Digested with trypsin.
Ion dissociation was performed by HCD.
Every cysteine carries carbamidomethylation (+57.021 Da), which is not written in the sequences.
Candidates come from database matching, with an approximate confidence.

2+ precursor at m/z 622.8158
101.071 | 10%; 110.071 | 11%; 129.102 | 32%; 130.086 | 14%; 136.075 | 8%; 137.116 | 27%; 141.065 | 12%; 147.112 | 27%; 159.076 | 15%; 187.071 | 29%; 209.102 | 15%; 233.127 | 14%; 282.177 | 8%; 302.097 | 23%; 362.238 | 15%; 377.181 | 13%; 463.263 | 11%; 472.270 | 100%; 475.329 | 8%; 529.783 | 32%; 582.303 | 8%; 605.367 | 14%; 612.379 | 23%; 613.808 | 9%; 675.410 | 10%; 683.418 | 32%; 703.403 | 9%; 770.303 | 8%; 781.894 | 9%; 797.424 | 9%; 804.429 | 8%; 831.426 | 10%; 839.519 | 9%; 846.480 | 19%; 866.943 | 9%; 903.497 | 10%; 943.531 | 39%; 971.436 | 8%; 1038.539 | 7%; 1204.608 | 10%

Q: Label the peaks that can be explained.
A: 110.071 [H immonium], 129.102 [y1-H2O+], 130.086 [y1-NH3+], 136.075 [Y immonium], 147.112 [y1+], 159.076 [a2+], 187.071 [b2+], 209.102 [int(AH)], 302.097 [b3+], 362.238 [y3+], 463.263 [y8-H2O++], 472.270 [y8++], 529.783 [y9++], 582.303 [int(PYAHL)], 612.379 [y5+], 613.808 [parent-H2O++], 683.418 [y6+], 770.303 [b7+], 846.480 [y7+], 943.531 [y8+]

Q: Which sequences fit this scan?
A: ADDPYAHLSKK [99%]

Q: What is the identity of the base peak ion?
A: The ion y8++ accounts for m/z 472.270: the last 8 residues (PYAHLSKK), charge 2+.